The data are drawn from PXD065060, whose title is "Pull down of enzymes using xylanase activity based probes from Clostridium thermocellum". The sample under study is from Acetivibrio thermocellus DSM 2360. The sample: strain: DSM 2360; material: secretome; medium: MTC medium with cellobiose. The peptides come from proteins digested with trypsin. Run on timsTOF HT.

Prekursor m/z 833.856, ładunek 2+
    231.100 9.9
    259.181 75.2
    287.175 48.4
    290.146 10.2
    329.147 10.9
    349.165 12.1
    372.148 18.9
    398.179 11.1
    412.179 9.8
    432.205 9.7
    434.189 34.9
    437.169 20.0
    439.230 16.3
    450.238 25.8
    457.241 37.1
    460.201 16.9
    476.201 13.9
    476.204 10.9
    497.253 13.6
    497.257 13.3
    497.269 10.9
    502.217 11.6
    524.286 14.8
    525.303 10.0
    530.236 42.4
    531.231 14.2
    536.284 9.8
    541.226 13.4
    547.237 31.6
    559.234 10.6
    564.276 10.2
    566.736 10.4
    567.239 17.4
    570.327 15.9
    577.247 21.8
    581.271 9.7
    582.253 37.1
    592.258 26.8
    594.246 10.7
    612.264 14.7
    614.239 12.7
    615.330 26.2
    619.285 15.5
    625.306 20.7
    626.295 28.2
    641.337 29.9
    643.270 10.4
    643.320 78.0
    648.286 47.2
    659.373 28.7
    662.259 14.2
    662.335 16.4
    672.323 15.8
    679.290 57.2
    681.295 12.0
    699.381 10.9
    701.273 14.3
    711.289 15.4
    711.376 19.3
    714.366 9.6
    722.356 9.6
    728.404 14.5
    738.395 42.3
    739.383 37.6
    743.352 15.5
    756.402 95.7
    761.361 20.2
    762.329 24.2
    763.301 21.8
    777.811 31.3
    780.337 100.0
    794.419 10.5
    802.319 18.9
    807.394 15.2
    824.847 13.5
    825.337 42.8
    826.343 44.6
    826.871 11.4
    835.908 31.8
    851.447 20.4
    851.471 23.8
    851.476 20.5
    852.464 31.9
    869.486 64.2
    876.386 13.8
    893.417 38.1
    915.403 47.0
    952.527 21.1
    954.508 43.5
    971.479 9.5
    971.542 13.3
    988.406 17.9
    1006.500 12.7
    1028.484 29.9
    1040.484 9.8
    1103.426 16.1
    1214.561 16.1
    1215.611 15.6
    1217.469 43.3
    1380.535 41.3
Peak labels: 290.146 [y2 +DR], 582.253 [y4 +YE], 711.289 [y5 +E], 825.337 [y6 +N], 988.406 [y7 +Y], 1103.426 [y8 +D], 1217.469 [y9 +N], 1380.535 [y10 +Y], 287.175 [b2 +(+26)-LF], 450.238 [b3 +Y], 564.276 [b4 +N], 259.181 [a2], 536.284 [a4], 824.847 [precursor-H2O^2], 826.343 [y6+i]
Sequence: (+26)-LFYNDYNEYEDR - highly likely
Theoretical neutral mass: 1665.6947 Da
Bonds covered: 8 of 11
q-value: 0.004
Organism: Acetivibrio thermocellus
Order not shown by the fragments: L1-F2, Y9-E10, D11-R12